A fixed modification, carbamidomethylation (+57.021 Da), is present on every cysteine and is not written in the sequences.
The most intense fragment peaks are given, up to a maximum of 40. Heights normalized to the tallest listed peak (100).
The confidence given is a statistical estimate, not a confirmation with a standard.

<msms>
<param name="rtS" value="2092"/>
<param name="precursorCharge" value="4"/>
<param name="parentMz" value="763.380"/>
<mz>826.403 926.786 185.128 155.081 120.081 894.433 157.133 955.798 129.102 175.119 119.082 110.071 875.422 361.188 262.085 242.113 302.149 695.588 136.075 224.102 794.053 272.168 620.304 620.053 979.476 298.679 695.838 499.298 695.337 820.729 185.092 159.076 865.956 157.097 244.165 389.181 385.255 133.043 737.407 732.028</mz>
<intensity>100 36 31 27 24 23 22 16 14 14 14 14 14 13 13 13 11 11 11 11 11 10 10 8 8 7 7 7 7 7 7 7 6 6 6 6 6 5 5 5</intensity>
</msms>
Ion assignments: [(826.403, "y21+++"), (926.786, "y24+++"), (185.128, "b2"), (155.081, "internal PG"), (120.081, "imm F"), (894.433, "y23+++"), (157.133, "a2"), (955.798, "y25+++"), (175.119, "y1"), (875.422, "y22+++"), (242.113, "internal SPG"), (302.149, "internal PGF"), (695.588, "y24++++ 13C"), (136.075, "imm Y"), (224.102, "internal SPG-H2O"), (794.053, "y20+++"), (979.476, "y26+++"), (695.838, "y24++++ 13C2"), (695.337, "y24++++"), (185.092, "internal SP"), (159.076, "internal AS"), (865.956, "y14++"), (157.097, "internal SP-CO"), (244.165, "a3"), (389.181, "internal SPGF"), (737.407, "y12++"), (732.028, "y18+++")]
Putative peptide: LASPGFPGEYANDQERRWTLTAPPGYR via the M+1 peak
Est. probability: 0.90
Theoretical neutral mass: 3048.4842 Da
Intensity explained: 78%
Taxon: Homo sapiens
Precursor neutral mass: 3049.491 Da (M+1 peak)
Order not fixed by the main ion series: G8-E9, Y10-D13, Q14-E15, R16-Y26

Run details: Material from Homo sapiens was analysed. These are HCD spectra.